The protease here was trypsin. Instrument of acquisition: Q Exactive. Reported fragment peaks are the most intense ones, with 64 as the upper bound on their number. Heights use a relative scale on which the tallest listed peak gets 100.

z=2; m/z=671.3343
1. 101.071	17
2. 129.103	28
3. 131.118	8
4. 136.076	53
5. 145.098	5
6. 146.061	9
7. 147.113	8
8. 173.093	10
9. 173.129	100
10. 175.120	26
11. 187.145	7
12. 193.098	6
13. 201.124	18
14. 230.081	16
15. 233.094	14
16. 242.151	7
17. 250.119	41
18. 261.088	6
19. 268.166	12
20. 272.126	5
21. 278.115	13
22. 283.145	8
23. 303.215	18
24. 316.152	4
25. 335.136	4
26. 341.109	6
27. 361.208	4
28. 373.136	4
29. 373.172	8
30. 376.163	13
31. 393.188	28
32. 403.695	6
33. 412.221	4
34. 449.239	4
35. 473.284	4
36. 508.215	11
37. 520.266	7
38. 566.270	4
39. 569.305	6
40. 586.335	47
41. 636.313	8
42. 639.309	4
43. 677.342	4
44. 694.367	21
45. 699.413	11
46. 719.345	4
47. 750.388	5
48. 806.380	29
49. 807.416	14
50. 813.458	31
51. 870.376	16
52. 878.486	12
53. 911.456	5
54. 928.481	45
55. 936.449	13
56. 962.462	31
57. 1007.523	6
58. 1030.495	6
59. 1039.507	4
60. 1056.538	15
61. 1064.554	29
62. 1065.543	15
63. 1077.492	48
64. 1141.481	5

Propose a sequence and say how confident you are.
NYGEAINNYRK [very high]

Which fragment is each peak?
147.113: y1, 303.215: y2, 694.367: y5, 878.486: y7, 1007.523: y8, 1064.554: y9, 278.115: b2, 335.136: b3, 129.103: y1-18, 677.342: y5-17, 261.088: b2-17, 250.119: a2, 136.076: Y immonium

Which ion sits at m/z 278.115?
The ion observed at m/z 278.115 is b2. It represents the first 2 residues (NY), charge 1+.

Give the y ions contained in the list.
y1, y2, y5, y7, y8 and y9.

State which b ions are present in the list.
b2 and b3.